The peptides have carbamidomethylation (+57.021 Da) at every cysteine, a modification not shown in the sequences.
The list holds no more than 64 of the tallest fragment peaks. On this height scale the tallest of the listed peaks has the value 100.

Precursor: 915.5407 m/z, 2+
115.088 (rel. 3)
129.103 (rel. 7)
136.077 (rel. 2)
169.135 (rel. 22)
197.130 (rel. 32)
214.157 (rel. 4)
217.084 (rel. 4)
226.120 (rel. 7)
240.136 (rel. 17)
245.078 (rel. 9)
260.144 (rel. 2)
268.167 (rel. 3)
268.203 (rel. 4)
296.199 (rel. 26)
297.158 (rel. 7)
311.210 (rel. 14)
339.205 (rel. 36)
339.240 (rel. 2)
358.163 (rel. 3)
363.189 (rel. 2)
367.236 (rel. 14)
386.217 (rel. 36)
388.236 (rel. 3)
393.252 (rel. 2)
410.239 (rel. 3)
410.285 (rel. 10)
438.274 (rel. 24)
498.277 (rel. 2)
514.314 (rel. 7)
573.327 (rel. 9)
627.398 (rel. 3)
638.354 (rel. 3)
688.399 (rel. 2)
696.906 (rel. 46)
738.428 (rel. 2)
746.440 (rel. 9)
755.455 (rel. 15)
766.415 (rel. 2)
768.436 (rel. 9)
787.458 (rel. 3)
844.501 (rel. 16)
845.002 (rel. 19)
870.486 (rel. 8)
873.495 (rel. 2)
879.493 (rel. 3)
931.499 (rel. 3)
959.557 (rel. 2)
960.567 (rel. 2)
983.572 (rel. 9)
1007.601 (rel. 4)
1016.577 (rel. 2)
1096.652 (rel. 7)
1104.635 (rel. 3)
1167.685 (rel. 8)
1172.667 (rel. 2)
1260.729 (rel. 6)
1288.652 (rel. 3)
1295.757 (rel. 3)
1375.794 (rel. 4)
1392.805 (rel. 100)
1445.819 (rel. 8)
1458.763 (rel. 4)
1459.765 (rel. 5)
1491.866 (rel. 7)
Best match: AAPVVPQALIDQLKPGGR
Probability: 0.99
Molecular formula: C82H140N24O23; Theoretical neutral mass: 1829.0523 Da; Precursor error: +7.9 ppm; Explained intensity: 81%; Protein match: Protein-L-isoaspartate(D-aspartate) O-methyltransferase (PCMT1, P22061); Protein's organism: Homo sapiens; Precursor neutral mass: 1829.067 Da
Fragment annotation:
m/z 386.22: y4
m/z 514.31: y5
m/z 627.40: y6
m/z 755.46: y7
m/z 870.49: y8
m/z 983.57: y9
m/z 1096.65: y10
m/z 1167.69: y11
m/z 1295.76: y12
m/z 1392.81: y13
m/z 696.91: y13(2+)
m/z 1491.87: y14
m/z 746.44: y14(2+)
m/z 844.50: y16(2+)
m/z 240.14: b3
m/z 339.21: b4
m/z 438.27: b5
m/z 738.43: y7-NH3
m/z 688.40: y13-NH3(2+)
m/z 787.46: y15-NH3(2+)
m/z 115.09: a2
m/z 311.21: a4
m/z 169.14: internal-PV-CO
m/z 197.13: internal-PV
m/z 226.12: internal-PQ
m/z 268.17: internal-APV
m/z 296.20: internal-PVV
m/z 297.16: internal-PQA
m/z 339.24: internal-LKP
m/z 367.24: internal-APVV
m/z 393.25: internal-PVVP
m/z 410.24: internal-PQAL
m/z 638.35: internal-PQALID
m/z 845.00: y16(2+)+i

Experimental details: organism=Homo sapiens. These are HCD spectra.